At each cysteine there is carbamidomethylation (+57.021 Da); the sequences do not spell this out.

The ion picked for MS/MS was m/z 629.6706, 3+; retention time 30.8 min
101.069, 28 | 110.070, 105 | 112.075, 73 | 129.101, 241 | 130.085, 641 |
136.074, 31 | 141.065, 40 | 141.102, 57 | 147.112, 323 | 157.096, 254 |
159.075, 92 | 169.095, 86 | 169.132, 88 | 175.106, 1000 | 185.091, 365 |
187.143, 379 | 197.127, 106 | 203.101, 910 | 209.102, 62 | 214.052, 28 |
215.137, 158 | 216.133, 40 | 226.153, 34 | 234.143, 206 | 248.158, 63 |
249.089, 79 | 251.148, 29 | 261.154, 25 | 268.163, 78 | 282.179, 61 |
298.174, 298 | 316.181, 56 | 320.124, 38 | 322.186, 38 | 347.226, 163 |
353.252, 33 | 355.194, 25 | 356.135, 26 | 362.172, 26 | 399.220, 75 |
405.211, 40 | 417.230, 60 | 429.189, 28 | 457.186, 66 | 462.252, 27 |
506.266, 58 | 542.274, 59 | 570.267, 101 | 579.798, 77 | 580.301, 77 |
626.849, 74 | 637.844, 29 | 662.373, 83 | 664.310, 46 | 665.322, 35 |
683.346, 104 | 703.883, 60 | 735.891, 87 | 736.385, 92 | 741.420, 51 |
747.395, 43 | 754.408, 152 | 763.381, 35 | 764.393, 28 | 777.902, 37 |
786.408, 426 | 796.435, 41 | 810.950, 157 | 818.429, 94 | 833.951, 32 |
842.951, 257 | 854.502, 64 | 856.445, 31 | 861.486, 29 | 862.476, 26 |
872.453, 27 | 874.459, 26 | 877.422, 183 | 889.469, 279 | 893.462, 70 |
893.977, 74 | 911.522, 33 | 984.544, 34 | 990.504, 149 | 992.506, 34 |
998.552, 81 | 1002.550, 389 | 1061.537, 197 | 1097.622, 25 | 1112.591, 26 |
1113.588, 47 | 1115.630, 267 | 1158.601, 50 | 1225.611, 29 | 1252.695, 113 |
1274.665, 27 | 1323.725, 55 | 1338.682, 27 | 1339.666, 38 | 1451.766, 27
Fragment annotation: 175.106 a2, 203.101 b2, 130.085 y1-17, 786.408 y14^2+, 1002.550 y9, 187.143 TI-28 internal, 185.091 b2-18, 147.112 y1, 298.174 b3-18, 889.469 y8, 1115.630 y10, 842.951 y15^2+, 129.101 y1-18, 234.143 y2, 347.226 y3, 215.137 TI internal, 810.950 y15-64^2+, 754.408 y14-64^2+, 1252.695 y11, 197.127 TI-18 internal, 110.070 immonium H, 818.429 y7, 735.891 y13^2+, 662.373 y12^2+, 249.089 TM[Oxidation] internal, 399.220 b4-18, 626.849 y11^2+, 457.186 TM[Oxidation]AH internal, 209.102 AH internal, 417.230 b4, 703.883 y13-64^2+, 316.181 b3, 1323.725 y12, 747.395 y6, 216.133 y2-18, 320.124 TM[Oxidation]A internal, 322.186 AHL internal, 777.902 y14-17^2+, 984.544 y9-18, 833.951 y15-18^2+, 251.148 HL internal, 462.252 y4, 362.172 ITM[Oxidation] internal, 356.135 M[Oxidation]AH internal, 1097.622 y10-18
Hits:
1) TTITM[Oxidation]AHLLAAREDLSK: 0.99
PTMs: oxidation on M5
Chemical formula: C80H139N23O27S
Theoretical neutral mass: 1885.9931 Da
Error: -1.7 ppm
Share of listed intensity explained: 71%
Bonds covered: 14 of 16
Protein's organism: Homo sapiens
Order not shown by the fragments: R12-E13

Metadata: Organism: Homo sapiens. Proteins were digested with trypsin. The method of fragmentation was HCD.